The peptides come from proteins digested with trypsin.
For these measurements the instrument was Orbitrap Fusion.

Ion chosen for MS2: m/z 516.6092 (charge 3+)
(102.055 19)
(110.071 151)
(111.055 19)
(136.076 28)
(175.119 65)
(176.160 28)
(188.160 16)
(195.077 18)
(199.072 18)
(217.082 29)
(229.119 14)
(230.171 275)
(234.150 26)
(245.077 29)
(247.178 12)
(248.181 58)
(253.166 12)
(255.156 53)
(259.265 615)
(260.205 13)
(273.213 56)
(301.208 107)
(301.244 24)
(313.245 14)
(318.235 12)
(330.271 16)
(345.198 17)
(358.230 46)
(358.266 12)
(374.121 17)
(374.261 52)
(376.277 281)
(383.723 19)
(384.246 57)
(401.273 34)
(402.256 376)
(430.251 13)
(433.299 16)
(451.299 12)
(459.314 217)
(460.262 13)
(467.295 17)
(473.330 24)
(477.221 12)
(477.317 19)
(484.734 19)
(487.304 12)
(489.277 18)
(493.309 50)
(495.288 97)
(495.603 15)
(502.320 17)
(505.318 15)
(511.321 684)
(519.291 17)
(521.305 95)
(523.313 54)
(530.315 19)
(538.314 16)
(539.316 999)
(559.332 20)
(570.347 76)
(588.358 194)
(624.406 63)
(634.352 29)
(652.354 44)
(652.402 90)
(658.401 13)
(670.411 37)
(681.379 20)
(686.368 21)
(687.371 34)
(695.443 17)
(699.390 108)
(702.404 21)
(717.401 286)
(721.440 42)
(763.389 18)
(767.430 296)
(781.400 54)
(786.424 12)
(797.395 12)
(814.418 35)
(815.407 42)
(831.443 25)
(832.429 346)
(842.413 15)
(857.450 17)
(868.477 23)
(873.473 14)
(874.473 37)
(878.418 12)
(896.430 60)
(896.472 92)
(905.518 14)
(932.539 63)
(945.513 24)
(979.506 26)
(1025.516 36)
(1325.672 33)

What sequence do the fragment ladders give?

Converting the precursor at m/z 516.6092 (3+) to neutral mass gives 1546.806 Da.

y-ion ladder, read starting at the C-terminus, from H2O plus a proton (19.018):
y1 376.277: +357.259 = K(+229.16)
y2 523.313: +147.036 = M(+15.99)
y3 652.354: +129.041 = E
y4 781.400: +129.046 = E
y5 896.430: +115.030 = tentatively D
From: last y ion; to: whole peptide (MH+); difference: 651.38 = a gap (residues unknown)

b series, read from the N-terminus, starting from a proton (1.007):
b1 301.208: +300.201 = A with the terminal +229.16
b2 402.256: +101.048 = T
b3 539.316: +137.060 = H
b4 652.402: +113.086 = L/I
b5 767.430: +115.028 = tentatively D
b6 896.472: +129.042 = E
b7 1025.516: +129.044 = E
Remaining mass between the last b ion and MH+ - H2O: 504.29 = a gap that may be K(+229.16) + M(+15.99) (this step gives no order)

Result: [+229.1629]-ATHL(115.028 Da)EEM[+15.9949]K[+229.1629], incomplete where a mass is shown. Mass does not tell L from I, so L stands for either.

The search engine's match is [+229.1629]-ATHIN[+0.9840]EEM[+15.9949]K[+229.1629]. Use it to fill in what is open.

- N[+0.9840]: calculated 115.027, observed 115.028
Peptide mass: 1546.807 Da (calculated).

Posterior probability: 99%
Peak assignments:
- y1, 376.28
- y2, 523.31
- y3, 652.35
- y4, 781.40
- y5, 896.43
- b1, 301.21
- b2, 402.26
- b3, 539.32
- b4, 652.40
- b5, 767.43
- b6, 896.47
- b7, 1025.52
- y1-H2O, 358.27
- y2-CH4SO, 459.31
- y3-CH4SO, 588.36
- y3-H2O, 634.35
- y4-CH4SO, 717.40
- y4-H2O, 763.39
- y5-CH4SO, 832.43
- y5-H2O, 878.42
- y6-CH4SO, 945.51
- b2-H2O, 384.25
- b3-H2O, 521.31
- a1, 273.21
- a2, 374.26
- a3, 511.32
- a4, 624.41
- a6, 868.48
- int(N[+0.9840]E-CO), 217.08
- int(IN[+0.9840]), 229.12
- int(N[+0.9840]E), 245.08
- int(N[+0.9840]EE), 374.12
- immonium E, 102.06
- immonium H, 110.07
- tag ion, 230.17